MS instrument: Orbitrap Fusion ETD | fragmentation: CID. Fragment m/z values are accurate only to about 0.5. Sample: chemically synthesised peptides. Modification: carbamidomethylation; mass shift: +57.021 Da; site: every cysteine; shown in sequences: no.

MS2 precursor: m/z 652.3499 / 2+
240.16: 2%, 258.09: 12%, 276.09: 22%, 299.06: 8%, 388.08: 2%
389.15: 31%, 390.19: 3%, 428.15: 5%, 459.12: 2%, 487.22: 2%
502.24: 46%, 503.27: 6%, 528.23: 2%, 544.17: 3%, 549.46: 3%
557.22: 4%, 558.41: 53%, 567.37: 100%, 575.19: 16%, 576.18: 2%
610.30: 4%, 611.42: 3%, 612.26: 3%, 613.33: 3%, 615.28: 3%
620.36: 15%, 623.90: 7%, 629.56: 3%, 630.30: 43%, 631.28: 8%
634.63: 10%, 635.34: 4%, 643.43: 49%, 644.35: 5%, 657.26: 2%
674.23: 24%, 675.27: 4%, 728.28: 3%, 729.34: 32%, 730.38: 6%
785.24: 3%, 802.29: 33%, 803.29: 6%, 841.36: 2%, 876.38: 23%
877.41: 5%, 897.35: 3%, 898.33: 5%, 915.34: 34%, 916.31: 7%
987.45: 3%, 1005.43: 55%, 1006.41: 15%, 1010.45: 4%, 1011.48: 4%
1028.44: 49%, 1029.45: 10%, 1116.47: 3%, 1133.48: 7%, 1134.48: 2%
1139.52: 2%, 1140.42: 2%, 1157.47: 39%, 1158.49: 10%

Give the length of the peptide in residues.
A total of 11 residues.

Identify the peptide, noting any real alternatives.
GLQEM[+15.9949]VQLLEK (0.99)

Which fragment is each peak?
567.37,y9++
1005.43,y8
1028.44,b9
643.43,prec-H2O++
502.24,y4
630.30,y5
1157.47,b10
915.34,b8
802.29,b7
729.34,y6
389.15,y3
674.23,b6
876.38,y7
276.09,y2
575.19,b5
1006.41,y8 M+1
258.09,y2-H2O
1029.45,b9 M+1
1158.49,b10 M+1
299.06,b3
631.28,y5 M+1
623.90,y10++
916.31,b8 M+1
1133.48,y9
803.29,b7 M+1
730.38,y6 M+1
428.15,b4
877.41,y7 M+1
898.33,b8-NH3
557.22,b5-H2O
675.27,b6 M+1
1010.45,b9-H2O
785.24,b7-NH3
612.26,y5-H2O
390.19,y3 M+1
1116.47,y9-NH3
987.45,y8-H2O
897.35,b8-H2O
1140.42,b10-NH3
576.18,b5 M+1
1134.48,y9 M+1
1139.52,b10-H2O

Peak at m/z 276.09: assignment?
The peak at m/z 276.09 belongs to y2, i.e. the last 2 residues (EK), charge 1+.

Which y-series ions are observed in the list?
y2, y3, y4, y5, y6, y7, y8, y9 and y10.

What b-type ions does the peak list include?
b3, b4, b5, b6, b7, b8, b9 and b10.